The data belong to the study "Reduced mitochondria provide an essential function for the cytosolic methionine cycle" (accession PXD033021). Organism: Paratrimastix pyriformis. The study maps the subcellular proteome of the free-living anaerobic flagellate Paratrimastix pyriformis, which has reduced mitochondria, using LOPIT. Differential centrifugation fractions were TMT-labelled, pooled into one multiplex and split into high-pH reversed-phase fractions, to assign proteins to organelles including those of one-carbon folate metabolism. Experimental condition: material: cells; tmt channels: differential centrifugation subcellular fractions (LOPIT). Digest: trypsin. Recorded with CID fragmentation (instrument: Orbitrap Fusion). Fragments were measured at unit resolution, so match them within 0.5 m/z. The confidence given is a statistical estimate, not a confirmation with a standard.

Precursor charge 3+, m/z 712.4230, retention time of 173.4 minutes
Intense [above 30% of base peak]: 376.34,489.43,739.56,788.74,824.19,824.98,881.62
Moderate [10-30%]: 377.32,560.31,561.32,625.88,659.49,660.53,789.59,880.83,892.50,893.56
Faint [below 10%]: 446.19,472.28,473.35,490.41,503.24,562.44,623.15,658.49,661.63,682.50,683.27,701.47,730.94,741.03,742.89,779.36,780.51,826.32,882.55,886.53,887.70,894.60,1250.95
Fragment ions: 376.34 is y1; 489.43 is y2; 659.49 is y4; 886.53 is y6; 779.36 is b5; 892.50 is b6; 682.50 is b10++; 788.74 is b12++; 824.19 is b13++; 880.83 is b14++; 472.28 is y2-NH3; 473.35 is y2-NH3 isotope; 490.41 is y2 isotope
Suggested sequence: (+229.16)-FEDGTLPFLNIVALK(+229.16)
Certainty: 99%
Other candidates: -
Calculated mass: 2134.2444 Da | Precursor mass error: +1.3 ppm | Cleavages seen: 8 of 14 | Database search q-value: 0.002 | Organism: Paratrimastix pyriformis | Observed mass: 2134.247 Da | Order not shown by the fragments: F1-T5, P7-L9